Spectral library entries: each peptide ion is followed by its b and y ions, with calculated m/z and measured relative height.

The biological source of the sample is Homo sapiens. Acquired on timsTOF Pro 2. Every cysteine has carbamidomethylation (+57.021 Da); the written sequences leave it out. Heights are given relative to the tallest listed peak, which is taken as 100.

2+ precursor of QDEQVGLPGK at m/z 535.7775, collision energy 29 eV
244.093 47 b2
301.187 38 y3
373.135 100 b3
471.293 49 y5
570.361 75 y6
600.262 30 b5
657.284 22 b6
698.420 38 y7
770.368 39 b7
827.462 21 y8
924.442 48 b9
942.489 53 y9

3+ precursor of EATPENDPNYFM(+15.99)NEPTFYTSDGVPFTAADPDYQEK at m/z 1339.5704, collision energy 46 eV
276.155 100 y2
691.317 79 y12++
779.357 67 y6
894.384 45 y7
965.421 62 y8
1131.459 56 b10
1137.506 36 y10
1175.031 67 y21++
1381.627 28 y12
1652.744 52 y15
1668.648 27 b14

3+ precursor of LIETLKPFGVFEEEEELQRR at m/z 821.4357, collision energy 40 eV
356.218 39 b3
457.266 30 b4
570.350 31 b5
882.931 54 y14++
946.979 56 y15++
1003.521 100 y16++
1054.045 23 y17++
1118.566 39 y18++